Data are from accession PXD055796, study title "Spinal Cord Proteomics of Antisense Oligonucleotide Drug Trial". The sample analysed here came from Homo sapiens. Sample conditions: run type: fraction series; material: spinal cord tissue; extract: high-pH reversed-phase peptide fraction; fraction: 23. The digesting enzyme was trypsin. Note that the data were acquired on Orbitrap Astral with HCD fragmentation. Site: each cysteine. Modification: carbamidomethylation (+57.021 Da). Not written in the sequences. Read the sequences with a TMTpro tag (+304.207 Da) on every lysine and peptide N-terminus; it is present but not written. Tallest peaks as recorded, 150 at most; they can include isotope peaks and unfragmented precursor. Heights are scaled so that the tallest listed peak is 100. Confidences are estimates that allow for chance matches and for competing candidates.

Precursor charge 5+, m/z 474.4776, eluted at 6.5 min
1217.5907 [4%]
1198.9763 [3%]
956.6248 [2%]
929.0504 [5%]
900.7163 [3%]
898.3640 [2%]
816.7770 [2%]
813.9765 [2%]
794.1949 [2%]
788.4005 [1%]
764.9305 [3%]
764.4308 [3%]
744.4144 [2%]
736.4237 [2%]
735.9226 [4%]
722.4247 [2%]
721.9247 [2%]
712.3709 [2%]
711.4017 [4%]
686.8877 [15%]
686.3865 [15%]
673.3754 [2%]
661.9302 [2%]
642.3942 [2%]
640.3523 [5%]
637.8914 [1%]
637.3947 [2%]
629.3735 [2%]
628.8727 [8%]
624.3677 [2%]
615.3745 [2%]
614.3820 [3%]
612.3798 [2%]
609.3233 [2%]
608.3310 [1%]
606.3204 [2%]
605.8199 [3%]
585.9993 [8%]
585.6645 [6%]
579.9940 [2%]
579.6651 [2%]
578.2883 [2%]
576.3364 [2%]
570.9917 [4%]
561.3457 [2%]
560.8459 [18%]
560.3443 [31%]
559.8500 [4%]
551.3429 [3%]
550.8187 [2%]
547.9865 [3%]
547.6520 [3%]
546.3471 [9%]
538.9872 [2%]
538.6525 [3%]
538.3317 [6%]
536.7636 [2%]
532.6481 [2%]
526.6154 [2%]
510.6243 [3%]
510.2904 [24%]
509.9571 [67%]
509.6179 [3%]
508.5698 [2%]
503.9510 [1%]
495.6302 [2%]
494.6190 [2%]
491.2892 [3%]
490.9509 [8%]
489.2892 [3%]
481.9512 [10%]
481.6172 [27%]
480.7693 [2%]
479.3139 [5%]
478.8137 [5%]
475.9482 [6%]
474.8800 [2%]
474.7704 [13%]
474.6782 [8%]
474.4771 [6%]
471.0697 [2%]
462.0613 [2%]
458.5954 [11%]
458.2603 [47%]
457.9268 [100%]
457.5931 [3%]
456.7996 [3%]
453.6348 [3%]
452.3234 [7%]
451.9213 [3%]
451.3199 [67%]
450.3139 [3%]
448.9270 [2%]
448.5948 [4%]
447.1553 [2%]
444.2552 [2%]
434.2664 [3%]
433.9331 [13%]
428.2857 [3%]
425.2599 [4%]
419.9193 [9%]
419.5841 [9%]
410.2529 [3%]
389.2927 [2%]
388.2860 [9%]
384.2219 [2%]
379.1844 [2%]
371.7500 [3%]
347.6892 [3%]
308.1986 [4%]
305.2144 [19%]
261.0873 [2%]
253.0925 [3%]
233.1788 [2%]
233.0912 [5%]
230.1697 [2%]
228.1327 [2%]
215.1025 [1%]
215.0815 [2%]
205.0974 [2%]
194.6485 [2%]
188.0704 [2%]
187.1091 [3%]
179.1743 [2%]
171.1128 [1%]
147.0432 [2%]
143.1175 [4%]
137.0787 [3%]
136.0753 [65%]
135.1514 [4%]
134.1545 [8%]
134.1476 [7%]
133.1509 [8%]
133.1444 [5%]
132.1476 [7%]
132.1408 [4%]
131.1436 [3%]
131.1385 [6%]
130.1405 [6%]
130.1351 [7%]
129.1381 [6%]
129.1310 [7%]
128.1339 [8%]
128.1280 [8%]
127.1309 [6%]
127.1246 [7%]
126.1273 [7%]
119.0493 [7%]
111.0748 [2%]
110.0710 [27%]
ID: RPAILTYHDVGLNYK (0.99)
Theoretical neutral mass: 2367.3560 Da
Precursor mass error: -1.8 ppm
Explained intensity: 74%
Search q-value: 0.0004
Protein match: Protein NDRG2 (NDRG2, Q9UN36)
Position in protein: 62-76
Species: Homo sapiens
Neutral mass: 2367.352 Da
Assigned peaks: immonium H = 110.07, immonium H isotope = 111.07, reporter = 126.13, reporter = 127.12, reporter = 127.13, reporter = 128.13, reporter = 128.13, reporter = 129.13, reporter = 129.14, reporter = 130.14, reporter = 130.14, reporter = 131.14, reporter = 131.14, reporter = 132.14, reporter = 132.15, reporter = 133.14, reporter = 133.15, reporter = 134.15, reporter = 134.15, reporter = 135.15, immonium Y = 136.08, immonium Y isotope = 137.08, internal-GL-CO = 143.12, internal-GL = 171.11, internal-DV-CO = 187.11, internal-DV = 215.10, internal-LN = 228.13, internal-HD = 253.09, whole tag = 305.21, b4++ = 371.75, internal-VGLN = 384.22, b8+++ = 419.58, b8+++ isotope = 419.92, b5++ = 428.29, y1 = 451.32, y1 isotope = 452.32, b9+++ = 457.93, b9+++ isotope = 458.26, b9+++ 2nd isotope = 458.60, prec-NH3^5 = 471.07, prec^5 = 474.48, prec^5 isotope = 474.68, prec^5 2nd isotope = 474.88, b6++ = 478.81, b6++ isotope = 479.31, b10+++ = 490.95, internal-ILTY = 491.29, b11+++ = 509.96, b11+++ isotope = 510.29, b11+++ 2nd isotope = 510.62, b12+++ = 547.65, b12+++ isotope = 547.99, b7-H2O++ = 551.34, b7++ = 560.34, b7++ isotope = 560.85, b7++ 2nd isotope = 561.35, b13+++ = 585.66, b13+++ isotope = 586.00, b3-NH3 = 612.38, y2 = 614.38, b8++ = 628.87, b8++ isotope = 629.37, b9++ = 686.39, b9++ isotope = 686.89, y3-NH3 = 711.40, b10++ = 735.92, b10++ isotope = 736.42, b11++ = 764.43, b11++ isotope = 764.93, b6 = 956.62